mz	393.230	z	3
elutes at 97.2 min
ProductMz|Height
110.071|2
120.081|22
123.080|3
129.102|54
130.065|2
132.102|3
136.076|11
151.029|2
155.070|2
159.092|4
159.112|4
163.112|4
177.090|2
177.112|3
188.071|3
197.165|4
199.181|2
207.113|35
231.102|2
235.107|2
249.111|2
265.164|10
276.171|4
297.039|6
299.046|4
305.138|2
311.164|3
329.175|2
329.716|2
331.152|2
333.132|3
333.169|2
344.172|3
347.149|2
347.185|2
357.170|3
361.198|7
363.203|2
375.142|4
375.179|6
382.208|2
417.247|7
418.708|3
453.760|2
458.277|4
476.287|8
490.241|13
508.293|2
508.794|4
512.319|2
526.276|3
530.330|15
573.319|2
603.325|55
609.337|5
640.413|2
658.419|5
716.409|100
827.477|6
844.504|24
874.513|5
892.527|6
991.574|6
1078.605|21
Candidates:
#1 VSFKLLERW: 0.99
Chemical formula: C57H88N14O13
Theoretical neutral mass: 1176.6655 Da
Backbone bonds with an ion: 7 of 8
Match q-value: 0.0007
Taxon: Homo sapiens
Order not fixed by the main ion series: R8-W9
Labelled peaks:
361.20 y2 +RW
490.24 y3 +E
603.33 y4 +L
716.41 y5 +L
844.50 y6 +K
991.57 y7 +F
1078.61 y8 +S
344.17 y2-NH3
827.48 y6-NH3
159.11 a2
207.11 int SF-CO
235.11 int SF
276.17 int FK
363.20 int SFK
476.29 int SFKL
512.32 int LLER
120.08 imm(F)
159.09 imm(W)

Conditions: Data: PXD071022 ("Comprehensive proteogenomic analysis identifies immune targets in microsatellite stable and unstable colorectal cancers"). Sample from Homo sapiens. The peptides went into the measurement without being digested by a protease. Source instrument: Orbitrap Ascend.